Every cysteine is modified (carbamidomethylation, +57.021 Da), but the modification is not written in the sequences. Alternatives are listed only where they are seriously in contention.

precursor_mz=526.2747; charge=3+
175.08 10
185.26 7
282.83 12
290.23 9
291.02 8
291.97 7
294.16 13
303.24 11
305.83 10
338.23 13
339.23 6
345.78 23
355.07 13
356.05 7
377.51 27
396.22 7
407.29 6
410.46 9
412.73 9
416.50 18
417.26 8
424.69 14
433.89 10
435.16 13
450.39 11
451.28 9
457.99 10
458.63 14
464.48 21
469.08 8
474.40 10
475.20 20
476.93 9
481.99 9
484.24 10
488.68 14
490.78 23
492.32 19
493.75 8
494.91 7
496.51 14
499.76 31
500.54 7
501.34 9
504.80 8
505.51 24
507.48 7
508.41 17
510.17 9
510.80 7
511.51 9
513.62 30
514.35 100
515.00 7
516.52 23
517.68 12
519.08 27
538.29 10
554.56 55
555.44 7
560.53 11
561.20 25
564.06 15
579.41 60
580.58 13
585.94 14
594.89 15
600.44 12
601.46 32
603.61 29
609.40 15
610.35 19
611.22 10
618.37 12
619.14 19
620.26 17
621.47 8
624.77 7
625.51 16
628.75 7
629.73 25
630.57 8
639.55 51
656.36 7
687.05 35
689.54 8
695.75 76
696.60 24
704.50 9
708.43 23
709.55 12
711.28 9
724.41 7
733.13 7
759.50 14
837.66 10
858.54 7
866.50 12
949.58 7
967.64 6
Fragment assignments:
mz,ion
175.08,y1
305.83,b5 2+
338.23,y2
433.89,y8 2+
484.24,y9 2+
499.76,b9 2+
564.06,b11 2+
579.41,y5
580.58,y5 13C
610.35,b5
611.22,b5 13C
708.43,y6
709.55,y6 13C
711.28,b6
724.41,y13 2+
866.50,y8
949.58,y9-H2O
967.64,y9
Proposed sequence: ERQPVTGTEGALYR (confident, 99%)
Elemental formula: C67H109N21O23
Matched intensity: 17%
Bonds covered: 8 of 13
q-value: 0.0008
Organism: Mus musculus
Order not fixed by the main ion series: R2-V5, G7-T8, G10-A11

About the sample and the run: Taxon: Mus musculus. Digest: trypsin. MS/MS on LTQ Orbitrap Elite, fragmentation by CID. Fragments were measured at unit resolution, so match them within 0.5 m/z.